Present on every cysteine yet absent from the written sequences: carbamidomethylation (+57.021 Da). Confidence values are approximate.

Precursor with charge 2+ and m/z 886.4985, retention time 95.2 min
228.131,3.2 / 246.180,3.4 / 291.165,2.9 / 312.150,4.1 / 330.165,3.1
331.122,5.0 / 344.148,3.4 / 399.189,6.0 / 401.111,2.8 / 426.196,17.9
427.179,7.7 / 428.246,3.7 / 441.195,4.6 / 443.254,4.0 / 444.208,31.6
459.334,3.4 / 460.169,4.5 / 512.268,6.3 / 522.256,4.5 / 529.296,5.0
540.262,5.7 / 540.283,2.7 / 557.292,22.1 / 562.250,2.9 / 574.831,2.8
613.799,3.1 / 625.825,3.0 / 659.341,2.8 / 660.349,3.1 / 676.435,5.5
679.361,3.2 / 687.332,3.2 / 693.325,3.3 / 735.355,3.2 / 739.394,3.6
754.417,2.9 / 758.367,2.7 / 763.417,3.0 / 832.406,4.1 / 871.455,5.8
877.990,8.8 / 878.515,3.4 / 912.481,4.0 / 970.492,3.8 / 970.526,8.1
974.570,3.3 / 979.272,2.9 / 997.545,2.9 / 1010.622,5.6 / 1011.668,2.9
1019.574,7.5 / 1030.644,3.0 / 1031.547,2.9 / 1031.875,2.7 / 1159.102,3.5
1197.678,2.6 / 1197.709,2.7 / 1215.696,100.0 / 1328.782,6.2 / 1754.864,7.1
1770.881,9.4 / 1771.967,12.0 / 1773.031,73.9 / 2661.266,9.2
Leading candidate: INSELPVDEVFAIVVK
ID confidence: 90%
Other contenders: none close
Calculated monoisotopic mass: 1770.9768 Da | Bond coverage: 6 of 15 | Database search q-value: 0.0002 | Measured neutral mass: 1770.982 Da | Order not fixed by the main ion series: I1-N2, S3-E4, P6-V7, D8-V10, F11-V14, V15-K16
Peak annotations: b(2) 228.131, y(2) 246.180, SEL internal 330.165, NSE internal 331.122, b(4)-H2O 426.196, b(4)-NH3 427.179, PVDE internal 441.195, b(4) 444.208, a(5) 529.296, b(5)-NH3 540.262, b(5) 557.292, y(6) 676.435, PVDEVF internal 687.332, p-NH3^2 877.990, y(9) 1019.574, y(11)-H2O 1197.678, y(11) 1215.696, y(12) 1328.782

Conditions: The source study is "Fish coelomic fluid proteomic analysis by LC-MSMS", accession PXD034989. The sample was digested using trypsin. Measured on timsTOF Pro.